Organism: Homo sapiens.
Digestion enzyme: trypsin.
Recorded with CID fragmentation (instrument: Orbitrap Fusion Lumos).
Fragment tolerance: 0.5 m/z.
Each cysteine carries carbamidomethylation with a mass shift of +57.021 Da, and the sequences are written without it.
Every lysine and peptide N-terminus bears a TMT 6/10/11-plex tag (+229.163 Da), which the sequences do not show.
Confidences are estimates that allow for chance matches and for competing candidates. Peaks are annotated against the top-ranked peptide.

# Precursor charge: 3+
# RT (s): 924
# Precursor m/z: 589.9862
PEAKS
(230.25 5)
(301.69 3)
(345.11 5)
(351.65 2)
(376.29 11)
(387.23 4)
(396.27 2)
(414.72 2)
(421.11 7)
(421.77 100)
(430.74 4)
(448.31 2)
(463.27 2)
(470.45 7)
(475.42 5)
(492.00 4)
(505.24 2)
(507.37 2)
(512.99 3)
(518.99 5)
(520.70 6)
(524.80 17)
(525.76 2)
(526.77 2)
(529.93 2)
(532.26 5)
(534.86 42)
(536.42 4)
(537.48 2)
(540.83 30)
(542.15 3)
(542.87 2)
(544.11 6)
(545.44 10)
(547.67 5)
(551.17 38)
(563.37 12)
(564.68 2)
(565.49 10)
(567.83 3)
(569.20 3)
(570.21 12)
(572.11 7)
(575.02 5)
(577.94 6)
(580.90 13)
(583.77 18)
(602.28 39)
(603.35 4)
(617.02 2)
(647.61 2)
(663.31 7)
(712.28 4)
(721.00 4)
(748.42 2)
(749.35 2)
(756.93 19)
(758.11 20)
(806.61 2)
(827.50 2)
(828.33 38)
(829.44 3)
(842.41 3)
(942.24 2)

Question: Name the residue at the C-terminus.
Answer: It is lysine (K).

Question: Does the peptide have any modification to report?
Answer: Yes - phosphorylation on S4.

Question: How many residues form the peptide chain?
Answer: The peptide is 9 residues long.

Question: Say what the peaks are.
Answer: y1 at 376.29, y2 at 505.24, y3 at 602.28, y5 at 828.33, y5^2 at 414.72, y8^2 at 712.28, b1 at 345.11, y7-18^2 at 524.80, y8-98^2 at 663.31, b4-98 at 842.41, b4-98^2 at 421.77, b5-98^2 at 470.45, b6-98^2 at 534.86, b6^2 or b7-98^2 at 583.77, y3 iso1 at 603.35, y5 iso1 at 829.44

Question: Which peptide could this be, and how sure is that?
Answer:
* DKAS[Phospho]PEPEK | 0.99

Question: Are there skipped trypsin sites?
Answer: The number of missed sites is 1: after K2.

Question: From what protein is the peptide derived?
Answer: MYND-type zinc finger-containing chromatin reader ZMYND8 (ZMYND8, Q9ULU4), residues 665 to 673.

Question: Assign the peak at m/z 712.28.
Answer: m/z 712.28 is y8^2: the last 8 residues (KASPEPEK), charge 2+.

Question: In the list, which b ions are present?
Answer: b1.